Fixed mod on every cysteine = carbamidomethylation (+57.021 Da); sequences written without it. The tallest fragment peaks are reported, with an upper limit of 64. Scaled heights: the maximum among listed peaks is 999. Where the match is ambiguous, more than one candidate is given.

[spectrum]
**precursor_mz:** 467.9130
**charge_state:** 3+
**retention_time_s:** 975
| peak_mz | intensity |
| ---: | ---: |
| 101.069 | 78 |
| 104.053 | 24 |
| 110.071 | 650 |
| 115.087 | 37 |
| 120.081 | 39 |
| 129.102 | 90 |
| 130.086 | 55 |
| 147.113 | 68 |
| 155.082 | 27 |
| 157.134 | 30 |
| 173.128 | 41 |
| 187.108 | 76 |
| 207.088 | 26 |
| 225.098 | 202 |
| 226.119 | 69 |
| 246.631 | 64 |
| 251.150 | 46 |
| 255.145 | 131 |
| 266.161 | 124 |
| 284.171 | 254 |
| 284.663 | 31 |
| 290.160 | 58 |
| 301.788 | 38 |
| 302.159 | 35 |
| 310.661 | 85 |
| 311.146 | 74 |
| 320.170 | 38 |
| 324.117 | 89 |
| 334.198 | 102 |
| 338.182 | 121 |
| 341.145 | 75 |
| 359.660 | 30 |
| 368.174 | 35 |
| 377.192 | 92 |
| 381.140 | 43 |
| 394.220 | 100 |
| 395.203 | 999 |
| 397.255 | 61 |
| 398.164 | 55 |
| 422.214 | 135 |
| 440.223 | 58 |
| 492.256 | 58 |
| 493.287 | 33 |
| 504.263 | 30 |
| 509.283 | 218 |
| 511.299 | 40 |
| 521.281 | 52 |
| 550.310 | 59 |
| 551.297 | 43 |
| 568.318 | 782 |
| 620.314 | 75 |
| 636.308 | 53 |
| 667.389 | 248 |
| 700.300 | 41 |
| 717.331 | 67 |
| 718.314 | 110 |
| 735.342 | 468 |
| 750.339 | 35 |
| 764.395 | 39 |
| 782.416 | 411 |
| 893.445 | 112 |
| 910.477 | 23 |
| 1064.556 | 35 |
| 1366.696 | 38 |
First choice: HSIGPQDVGNLHK, probability 0.99
Mods: none
Monoisotopic mass: 1400.7161 Da
Error: +0.8 ppm
Intensity explained: 80%
Bonds covered: 11 of 12
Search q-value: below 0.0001
Species: Sordaria macrospora
Observed mass: 1400.717 Da
Annotated peaks:
imm. H: 110.07
y1-H2O: 129.10
y1-NH3: 130.09
y1: 147.11
int(GP): 155.08
b2-H2O: 207.09
b2: 225.10
int(PQ): 226.12
b5++: 246.63
int(LH): 251.15
y2-H2O: 266.16
y2: 284.17
y5++: 284.66
b6++: 310.66
b3-H2O: 320.17
y6++: 334.20
b3: 338.18
int(PQD): 341.15
b7-NH3++: 359.66
b7++: 368.17
b4-H2O: 377.19
b4: 395.20
y3: 397.26
int(GPQD): 398.16
int(GNLH): 422.21
b5: 492.26
y4-H2O: 493.29
y9++: 504.26
y4: 511.30
y5-NH3: 551.30
y5: 568.32
b6: 620.31
y6: 667.39
b7-H2O: 717.33
b7-NH3: 718.31
b7: 735.34
y7: 782.42
y8-NH3: 893.45
y8: 910.48
y10: 1064.56

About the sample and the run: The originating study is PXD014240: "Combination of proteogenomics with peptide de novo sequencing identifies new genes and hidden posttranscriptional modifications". Species of origin: Sordaria macrospora. Conditions of this sample: strain: R19027 (wild type); genotype: wild type; genome: PRJNA391581; material: mycelium; time: 7 days; medium: BMM liquid medium; method: trypsin digestion, pH 8. The protein sample was treated with trypsin for digestion.